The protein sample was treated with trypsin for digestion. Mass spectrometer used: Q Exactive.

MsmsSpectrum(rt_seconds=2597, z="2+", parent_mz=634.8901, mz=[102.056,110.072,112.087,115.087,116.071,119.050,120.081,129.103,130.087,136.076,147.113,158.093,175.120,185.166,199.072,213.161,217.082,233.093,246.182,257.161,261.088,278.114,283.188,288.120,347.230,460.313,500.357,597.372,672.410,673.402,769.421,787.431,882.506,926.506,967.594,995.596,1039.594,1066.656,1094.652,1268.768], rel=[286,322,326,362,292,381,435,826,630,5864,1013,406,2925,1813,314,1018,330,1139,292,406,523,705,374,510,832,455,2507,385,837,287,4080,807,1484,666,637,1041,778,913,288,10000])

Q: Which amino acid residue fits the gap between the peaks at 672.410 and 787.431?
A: The residue matching the gap of 115.021 is aspartate (D), residue mass 115.027.

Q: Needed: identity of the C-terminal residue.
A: Arginine (R).

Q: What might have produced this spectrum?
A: LVIRDGDILVR
Match confidence: 99%

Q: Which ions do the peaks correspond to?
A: precursor (1268.77), b7 (769.42), y1 (175.12), y4 (500.36), a2 (185.17), b8 (882.51), b9 (995.60), b2 (213.16), y6 (672.41), y7 (787.43), y9-NH3 (1039.59), y8-NH3 (926.51), a9 (967.59), y1-NH3 (158.09), y2-NH3 (257.16), b5 (597.37), R-NH3 immonium (112.09), b10 (1094.65)